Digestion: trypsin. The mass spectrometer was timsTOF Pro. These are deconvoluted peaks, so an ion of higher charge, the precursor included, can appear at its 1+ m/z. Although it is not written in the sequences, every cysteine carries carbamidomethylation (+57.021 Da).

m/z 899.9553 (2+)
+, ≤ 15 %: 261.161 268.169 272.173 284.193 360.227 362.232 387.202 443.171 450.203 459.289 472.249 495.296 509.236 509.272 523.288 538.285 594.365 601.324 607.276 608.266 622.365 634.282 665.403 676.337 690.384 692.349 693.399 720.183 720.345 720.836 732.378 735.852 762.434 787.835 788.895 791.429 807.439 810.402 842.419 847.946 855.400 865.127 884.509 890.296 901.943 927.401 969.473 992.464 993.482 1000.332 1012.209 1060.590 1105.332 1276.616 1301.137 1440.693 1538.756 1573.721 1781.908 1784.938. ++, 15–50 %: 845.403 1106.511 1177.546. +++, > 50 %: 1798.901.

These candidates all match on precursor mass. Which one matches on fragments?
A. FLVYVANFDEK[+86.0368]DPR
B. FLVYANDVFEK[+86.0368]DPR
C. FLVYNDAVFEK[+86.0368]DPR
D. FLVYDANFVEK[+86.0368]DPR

FLVYVANFDEK[+86.0368]DPR, choice A.

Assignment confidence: high
Peak labels: 272.17 y2 | 387.20 y3 | 601.32 y4 | 845.40 y6 | 992.46 y7 | 1106.51 y8 | 1177.55 y9 | 1276.62 y10 | 720.35 y11++ | 1538.76 y12 | 261.16 b2 | 360.23 b3 | 523.29 b4 | 622.37 b5 | 693.40 b6 | 807.44 b7 | 495.30 a4 | 594.37 a5 | 665.40 a6 | 1798.90 precursor